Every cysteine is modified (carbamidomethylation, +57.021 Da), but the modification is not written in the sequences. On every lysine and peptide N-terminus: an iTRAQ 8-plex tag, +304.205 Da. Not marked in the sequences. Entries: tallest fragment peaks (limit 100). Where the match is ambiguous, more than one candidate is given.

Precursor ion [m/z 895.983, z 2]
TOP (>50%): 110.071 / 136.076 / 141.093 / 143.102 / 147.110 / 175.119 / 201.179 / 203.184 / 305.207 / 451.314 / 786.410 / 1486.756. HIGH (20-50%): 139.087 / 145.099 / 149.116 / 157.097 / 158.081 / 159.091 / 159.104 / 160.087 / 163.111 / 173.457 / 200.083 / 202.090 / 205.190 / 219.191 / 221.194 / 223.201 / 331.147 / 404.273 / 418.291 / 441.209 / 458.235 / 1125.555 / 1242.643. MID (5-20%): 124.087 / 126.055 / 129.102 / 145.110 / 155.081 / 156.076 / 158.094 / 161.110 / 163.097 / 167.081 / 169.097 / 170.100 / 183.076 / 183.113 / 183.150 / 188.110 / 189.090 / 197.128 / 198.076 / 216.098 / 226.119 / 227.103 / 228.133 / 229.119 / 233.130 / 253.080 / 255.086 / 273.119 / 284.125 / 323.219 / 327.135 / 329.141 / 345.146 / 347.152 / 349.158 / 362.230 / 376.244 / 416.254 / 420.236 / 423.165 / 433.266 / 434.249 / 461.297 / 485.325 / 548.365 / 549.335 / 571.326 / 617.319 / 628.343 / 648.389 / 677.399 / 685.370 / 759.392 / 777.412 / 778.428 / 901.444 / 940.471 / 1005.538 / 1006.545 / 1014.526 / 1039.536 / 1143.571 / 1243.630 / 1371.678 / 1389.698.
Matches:
- PFVELDTNLPADR - 0.99
PTMs: only the fixed ones | Chemical formula: C73[13C]7H127N20[15N]O25 | Cleavages seen: 10 of 12 | Neutral mass: 1789.951 Da
Labelled peaks: 175.12 = y1, 786.41 = y7, 1125.56 = y10-H2O, 458.24 = y4, 1242.64 = y11, 441.21 = y4-NH3, 1143.57 = y10, 1014.53 = y9, 901.44 = y8, 1371.68 = y12-H2O, 549.34 = b2, 685.37 = y6, 273.12 = y2-NH3, 571.33 = y5, 1006.55 = b6 M+1, 158.09 = y1-NH3, 1005.54 = b6, 1389.70 = y12

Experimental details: The sample derives from Sus scrofa domesticus. enzyme=trypsin. Spectra from Orbitrap Fusion, fragmentation method HCD.